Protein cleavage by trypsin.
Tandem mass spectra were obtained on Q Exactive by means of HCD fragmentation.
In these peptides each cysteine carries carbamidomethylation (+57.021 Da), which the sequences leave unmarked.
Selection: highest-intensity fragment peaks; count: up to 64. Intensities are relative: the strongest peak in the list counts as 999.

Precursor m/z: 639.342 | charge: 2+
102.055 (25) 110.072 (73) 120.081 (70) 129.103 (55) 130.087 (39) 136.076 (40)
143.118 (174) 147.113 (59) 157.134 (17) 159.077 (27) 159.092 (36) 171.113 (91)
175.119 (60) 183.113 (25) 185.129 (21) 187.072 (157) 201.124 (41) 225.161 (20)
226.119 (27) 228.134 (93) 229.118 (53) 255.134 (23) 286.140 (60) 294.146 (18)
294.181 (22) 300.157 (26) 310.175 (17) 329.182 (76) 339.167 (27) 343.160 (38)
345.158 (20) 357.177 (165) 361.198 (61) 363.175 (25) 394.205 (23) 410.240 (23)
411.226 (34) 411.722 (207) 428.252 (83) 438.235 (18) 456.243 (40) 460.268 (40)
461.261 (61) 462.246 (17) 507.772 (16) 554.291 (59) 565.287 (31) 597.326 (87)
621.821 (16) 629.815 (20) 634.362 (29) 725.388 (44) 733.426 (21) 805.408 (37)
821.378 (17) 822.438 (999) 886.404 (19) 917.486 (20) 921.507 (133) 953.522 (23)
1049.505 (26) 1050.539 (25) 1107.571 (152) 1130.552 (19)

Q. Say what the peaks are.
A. 822.438 (y6), 411.722 (y6^2), 143.118 (a2), 357.177 (b4), 187.072 (int(GE)), 1107.571 (y9), 921.507 (y7), 228.134 (b3), 171.113 (b2), 597.326 (y4), 428.252 (a5), 329.182 (a4), 110.072 (Imm-H), 361.198 (y2), 461.261 (y7^2), 175.119 (y1), 286.140 (int(GEV)), 554.291 (y9^2), 229.118 (int(EV)), 725.388 (y5), 201.124 (int(EV-28)), 460.268 (y3), 456.243 (b5), 805.408 (y6-17), 159.092 (Imm-W), 159.077 (int(GE-28)), 339.167 (b4-18), 226.119 (int(PQ)), 300.157 (int(LGE)), 102.055 (Imm-E), 363.175 (int(PQH)), 917.486 (b9), 438.235 (b5-18), 462.246 (int(VPQH))

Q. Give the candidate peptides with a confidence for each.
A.
* GLGEVPQHVWR, confident

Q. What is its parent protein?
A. Leucine-rich repeat-containing protein 40 (LRRC40, Q5ZLN0, Gallus gallus), residues 47 to 57.

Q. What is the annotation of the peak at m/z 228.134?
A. The peak at m/z 228.134 is assigned to b3, which represents the first 3 residues (GLG), charge 1+.

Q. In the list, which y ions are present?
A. y1, y2, y3, y4, y5, y6, y7 and y9.